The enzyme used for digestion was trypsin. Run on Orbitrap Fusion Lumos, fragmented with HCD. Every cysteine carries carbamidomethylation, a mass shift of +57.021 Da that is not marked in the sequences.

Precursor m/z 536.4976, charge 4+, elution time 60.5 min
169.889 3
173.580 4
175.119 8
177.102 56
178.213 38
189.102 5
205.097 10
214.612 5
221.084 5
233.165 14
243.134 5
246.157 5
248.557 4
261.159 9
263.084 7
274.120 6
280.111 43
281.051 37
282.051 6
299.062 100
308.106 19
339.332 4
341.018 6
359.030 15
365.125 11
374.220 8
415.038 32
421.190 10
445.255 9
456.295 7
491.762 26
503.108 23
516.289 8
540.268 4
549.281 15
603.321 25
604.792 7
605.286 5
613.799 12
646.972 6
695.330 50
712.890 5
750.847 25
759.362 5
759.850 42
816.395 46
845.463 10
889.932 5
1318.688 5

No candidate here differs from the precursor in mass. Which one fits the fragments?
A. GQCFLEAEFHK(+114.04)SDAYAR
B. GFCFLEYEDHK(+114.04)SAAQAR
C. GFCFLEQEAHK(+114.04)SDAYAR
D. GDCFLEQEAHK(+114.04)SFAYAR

Answer B: GFCFLEYEDHK(+114.04)SAAQAR. Matched b and y ions stand at 3 for A, 17 for B, 9 for C and 2 for D.

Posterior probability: 99%
Peak identities: 175.12 is y1; 177.10 is a2; 205.10 is b2; 233.17 is internal-FL-CO; 243.13 is internal-LE; 246.16 is y2; 261.16 is internal-FL; 280.11 is internal-FC-CO; 308.11 is internal-FC; 365.13 is b3; 374.22 is y3; 421.19 is internal-CFL; 445.26 is y4; 491.76 is y8++; 516.29 is y5; 540.27 is y9-H2O++; 549.28 is y9++; 603.32 is y6; 604.79 is y10-H2O++; 605.29 is y10-NH3++; 613.80 is y10++; 646.97 is y15+++; 695.33 is y11++; 750.85 is y12-H2O++; 759.85 is y12++; 816.40 is y13++; 845.46 is y7; 889.93 is y14++